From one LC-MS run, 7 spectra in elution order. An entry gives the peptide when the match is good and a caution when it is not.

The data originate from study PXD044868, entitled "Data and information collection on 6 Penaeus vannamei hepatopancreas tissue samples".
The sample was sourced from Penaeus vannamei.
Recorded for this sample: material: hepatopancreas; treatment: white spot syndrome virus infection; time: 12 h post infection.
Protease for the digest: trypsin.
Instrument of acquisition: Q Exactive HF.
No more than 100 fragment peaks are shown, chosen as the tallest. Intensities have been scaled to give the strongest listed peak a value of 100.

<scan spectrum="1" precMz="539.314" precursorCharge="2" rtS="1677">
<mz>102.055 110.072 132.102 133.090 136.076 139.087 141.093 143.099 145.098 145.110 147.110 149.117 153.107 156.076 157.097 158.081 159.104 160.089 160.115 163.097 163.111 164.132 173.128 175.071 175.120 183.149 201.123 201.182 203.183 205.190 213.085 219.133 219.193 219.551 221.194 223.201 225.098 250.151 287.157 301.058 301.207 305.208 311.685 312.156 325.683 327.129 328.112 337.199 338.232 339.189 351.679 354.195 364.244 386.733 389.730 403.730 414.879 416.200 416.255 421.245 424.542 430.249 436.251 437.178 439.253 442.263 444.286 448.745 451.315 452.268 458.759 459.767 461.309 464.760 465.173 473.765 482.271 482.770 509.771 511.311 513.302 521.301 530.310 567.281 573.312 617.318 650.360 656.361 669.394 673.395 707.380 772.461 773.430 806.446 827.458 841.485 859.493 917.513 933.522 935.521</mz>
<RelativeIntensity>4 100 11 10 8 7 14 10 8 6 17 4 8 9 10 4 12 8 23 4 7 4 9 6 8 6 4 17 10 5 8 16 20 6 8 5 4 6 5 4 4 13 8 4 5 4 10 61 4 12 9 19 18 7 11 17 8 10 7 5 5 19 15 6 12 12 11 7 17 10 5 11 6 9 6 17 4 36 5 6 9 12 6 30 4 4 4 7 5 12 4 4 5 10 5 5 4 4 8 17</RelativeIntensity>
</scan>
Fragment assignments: no ion series assigned
Call: no peptide assigned

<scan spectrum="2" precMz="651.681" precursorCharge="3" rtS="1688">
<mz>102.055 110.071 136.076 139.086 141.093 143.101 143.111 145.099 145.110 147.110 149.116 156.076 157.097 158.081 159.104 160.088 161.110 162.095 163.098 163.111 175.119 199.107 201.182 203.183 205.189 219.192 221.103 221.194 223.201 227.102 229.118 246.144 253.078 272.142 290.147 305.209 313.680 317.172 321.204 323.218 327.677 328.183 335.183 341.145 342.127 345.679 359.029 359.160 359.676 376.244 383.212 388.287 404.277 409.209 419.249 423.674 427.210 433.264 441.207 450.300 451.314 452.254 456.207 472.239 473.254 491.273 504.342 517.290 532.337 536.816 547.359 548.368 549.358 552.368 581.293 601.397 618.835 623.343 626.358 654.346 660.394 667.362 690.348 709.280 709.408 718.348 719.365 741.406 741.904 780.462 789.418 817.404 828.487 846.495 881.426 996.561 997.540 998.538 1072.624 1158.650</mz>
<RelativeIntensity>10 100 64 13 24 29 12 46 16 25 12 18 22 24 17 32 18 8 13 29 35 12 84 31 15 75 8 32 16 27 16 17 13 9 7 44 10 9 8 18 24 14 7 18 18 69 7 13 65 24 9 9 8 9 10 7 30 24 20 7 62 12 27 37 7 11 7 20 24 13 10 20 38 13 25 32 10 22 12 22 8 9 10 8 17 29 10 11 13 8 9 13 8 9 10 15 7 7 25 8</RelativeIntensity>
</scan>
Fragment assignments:
immonium H: 110.071
b3^2: 359.676
immonium Y: 136.076
y4: 472.239
internal-PAK[iTRAQ8plex]: 601.397
b3: 718.348
b2: 581.293
y7: 1072.624
b3-64: 654.346
b4^2: 441.207
b2-64: 517.290
internal-PEN: 341.145
y2: 246.144
y2-17: 229.118
b7^2+i: 741.904
y7^2: 536.816
b1: 452.254
b7^2: 741.406
immonium E: 102.055
a3: 690.348
b4: 881.426
Call: [iTRAQ8plex]-M[Oxidation]EHYPAK[iTRAQ8plex]PENL [probable, 95%]

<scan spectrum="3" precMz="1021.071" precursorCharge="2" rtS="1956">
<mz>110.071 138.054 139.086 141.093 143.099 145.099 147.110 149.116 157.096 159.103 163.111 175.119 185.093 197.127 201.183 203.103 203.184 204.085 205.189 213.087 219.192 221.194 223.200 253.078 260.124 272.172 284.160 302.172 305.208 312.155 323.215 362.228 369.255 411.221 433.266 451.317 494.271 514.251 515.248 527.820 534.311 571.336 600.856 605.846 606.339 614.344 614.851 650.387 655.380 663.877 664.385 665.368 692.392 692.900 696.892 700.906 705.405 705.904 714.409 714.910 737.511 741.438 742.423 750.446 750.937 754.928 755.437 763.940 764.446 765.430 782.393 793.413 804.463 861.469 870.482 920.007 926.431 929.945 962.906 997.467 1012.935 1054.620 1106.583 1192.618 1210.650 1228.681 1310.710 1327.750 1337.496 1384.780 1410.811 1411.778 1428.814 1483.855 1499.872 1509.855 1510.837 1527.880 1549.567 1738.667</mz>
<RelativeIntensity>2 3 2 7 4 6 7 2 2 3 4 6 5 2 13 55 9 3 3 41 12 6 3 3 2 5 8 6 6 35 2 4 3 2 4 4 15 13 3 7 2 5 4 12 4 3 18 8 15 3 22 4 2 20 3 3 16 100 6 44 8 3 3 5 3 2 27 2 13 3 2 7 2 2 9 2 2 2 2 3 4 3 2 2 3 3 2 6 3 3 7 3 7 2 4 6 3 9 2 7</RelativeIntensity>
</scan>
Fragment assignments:
b8-18^2: 705.904
y2: 203.103
b8^2: 714.910
internal-PD: 213.087
internal-VPD: 312.155
b9-18^2: 755.437
b7^2: 664.385
b7-18^2: 655.380
b9^2: 764.446
y5: 514.251
b11^2: 870.482
b9: 1527.880
b1: 737.511
y3-18: 284.160
b8: 1428.814
b8-18: 1410.811
b7: 1327.750
b9-18: 1509.855
y3: 302.172
y2-18: 185.093
b4: 1054.620
b6: 1228.681
b9-17: 1510.837
b8-17: 1411.778
internal-VPDV: 411.221
b11-18^2: 861.469
b10-17^2: 804.463
b12^2: 920.007
internal-VP: 197.127
Call: [iTRAQ8plex]-K[iTRAQ8plex]STESSVTVPDVPS [confident, 99%]

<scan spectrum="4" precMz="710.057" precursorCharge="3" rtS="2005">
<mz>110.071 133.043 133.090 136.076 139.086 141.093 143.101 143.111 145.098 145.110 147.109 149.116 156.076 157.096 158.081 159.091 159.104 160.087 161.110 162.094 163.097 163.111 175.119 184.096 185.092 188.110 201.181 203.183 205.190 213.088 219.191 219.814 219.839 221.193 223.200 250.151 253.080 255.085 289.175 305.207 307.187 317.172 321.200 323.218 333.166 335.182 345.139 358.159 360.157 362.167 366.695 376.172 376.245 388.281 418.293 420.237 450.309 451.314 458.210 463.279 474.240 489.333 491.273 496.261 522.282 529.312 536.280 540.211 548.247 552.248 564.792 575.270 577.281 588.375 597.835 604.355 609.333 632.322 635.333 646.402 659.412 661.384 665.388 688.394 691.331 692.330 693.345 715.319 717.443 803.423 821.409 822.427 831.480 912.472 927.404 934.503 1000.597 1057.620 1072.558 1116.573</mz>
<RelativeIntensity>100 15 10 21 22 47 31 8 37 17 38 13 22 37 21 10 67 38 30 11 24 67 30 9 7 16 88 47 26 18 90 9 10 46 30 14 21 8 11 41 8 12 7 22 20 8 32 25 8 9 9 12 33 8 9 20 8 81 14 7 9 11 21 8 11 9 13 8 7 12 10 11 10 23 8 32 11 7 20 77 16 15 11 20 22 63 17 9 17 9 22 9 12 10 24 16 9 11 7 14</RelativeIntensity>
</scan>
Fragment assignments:
immonium H: 110.071
y1: 451.314
b1: 376.245
y2: 588.375
b5: 821.409
y3: 659.412
b6: 934.503
b4: 661.384
immonium C(cam): 133.043
b7^2: 536.280
y7: 1057.620
b2: 489.333
b8^2: 564.792
y7^2: 529.312
y6: 1000.597
y8^2: 597.835
Call: [iTRAQ8plex]-AIGDC[Carbamidomethyl]IHGPMLAHK[iTRAQ8plex] [confident, 99%]

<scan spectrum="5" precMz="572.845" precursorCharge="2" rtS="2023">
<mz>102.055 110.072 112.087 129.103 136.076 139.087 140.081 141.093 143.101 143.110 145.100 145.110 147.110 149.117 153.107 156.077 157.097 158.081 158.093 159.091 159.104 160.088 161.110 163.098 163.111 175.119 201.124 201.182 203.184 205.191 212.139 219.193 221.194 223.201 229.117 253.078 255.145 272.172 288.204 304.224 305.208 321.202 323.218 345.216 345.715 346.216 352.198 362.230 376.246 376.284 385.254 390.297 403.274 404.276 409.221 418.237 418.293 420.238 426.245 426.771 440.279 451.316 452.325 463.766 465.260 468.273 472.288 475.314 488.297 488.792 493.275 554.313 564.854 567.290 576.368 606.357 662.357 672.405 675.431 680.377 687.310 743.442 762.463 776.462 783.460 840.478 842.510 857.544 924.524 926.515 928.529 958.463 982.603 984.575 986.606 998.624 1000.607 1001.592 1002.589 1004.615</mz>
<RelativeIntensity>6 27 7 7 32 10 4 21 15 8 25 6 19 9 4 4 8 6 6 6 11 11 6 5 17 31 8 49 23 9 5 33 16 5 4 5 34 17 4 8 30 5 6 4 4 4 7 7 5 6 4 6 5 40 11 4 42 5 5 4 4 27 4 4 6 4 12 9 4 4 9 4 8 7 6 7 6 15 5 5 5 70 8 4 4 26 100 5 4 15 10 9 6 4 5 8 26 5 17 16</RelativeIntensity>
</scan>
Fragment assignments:
y2-17: 255.145
y1: 175.119
y2: 272.172
y4-17: 409.221
b2: 493.275
b3: 606.357
b1: 362.230
y3-17: 352.198
immonium R-17: 112.087
y1-17: 158.093
y4: 426.245
b5: 776.462
y7: 783.460
Call: [iTRAQ8plex]-GMIIGPPR [probable, 90%]

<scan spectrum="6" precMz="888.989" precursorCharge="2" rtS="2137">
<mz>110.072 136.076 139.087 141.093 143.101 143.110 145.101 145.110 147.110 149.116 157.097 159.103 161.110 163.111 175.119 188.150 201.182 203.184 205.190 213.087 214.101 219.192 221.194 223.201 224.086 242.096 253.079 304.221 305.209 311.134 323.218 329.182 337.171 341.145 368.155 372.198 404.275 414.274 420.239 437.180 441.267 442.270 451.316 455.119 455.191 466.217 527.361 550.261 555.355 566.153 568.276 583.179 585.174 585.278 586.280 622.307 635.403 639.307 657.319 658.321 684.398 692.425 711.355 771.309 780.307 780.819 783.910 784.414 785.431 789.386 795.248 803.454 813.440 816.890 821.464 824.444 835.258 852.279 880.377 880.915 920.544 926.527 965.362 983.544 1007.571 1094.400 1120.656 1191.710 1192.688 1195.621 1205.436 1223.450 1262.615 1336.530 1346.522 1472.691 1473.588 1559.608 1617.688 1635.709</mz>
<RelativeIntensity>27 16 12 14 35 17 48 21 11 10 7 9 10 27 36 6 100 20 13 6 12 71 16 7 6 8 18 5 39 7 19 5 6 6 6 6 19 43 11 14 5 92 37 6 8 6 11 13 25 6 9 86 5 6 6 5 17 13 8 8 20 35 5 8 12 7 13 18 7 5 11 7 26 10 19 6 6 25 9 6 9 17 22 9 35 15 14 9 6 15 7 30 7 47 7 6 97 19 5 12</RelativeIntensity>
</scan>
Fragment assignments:
y1: 451.316
y4: 692.425
y7: 1007.571
y5: 821.464
y3: 635.403
y8: 1120.656
b8-18: 639.307
b7-18: 568.276
y6: 920.544
y9: 1191.710
b6-18: 455.191
b8: 657.319
y5-18: 803.454
b4-18: 311.134
b5-18: 368.155
b7: 586.280
Call: EAGAGSLAISVEGPSK[iTRAQ8plex] [probable, 90%]

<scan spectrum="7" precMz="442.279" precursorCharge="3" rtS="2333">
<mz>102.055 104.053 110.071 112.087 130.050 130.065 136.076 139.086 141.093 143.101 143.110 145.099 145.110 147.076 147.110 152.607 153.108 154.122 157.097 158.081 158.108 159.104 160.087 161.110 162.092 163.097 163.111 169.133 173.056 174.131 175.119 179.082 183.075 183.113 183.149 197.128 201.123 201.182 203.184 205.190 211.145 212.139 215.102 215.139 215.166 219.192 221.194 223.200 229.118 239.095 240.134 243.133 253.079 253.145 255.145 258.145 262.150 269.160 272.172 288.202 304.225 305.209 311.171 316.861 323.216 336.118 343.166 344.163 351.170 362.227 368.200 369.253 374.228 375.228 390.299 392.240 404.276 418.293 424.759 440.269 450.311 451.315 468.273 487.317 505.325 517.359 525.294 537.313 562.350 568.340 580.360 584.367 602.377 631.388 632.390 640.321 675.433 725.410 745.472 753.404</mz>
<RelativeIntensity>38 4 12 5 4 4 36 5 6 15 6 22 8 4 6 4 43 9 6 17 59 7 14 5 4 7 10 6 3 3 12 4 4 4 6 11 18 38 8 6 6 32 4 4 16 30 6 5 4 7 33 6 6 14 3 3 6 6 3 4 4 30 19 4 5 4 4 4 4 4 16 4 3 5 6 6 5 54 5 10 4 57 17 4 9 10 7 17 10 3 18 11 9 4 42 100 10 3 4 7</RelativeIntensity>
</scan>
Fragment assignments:
y5: 537.313
y1: 175.119
b4: 675.433
y4: 440.269
b2: 505.325
b1: 392.240
y5^2: 269.160
immonium R-17: 112.087
b2-18: 487.317
y2: 272.172
y2-17: 255.145
Call: [iTRAQ8plex]-SLIGIPPAPR [likely, 70%]; something else [unlikely, 30%]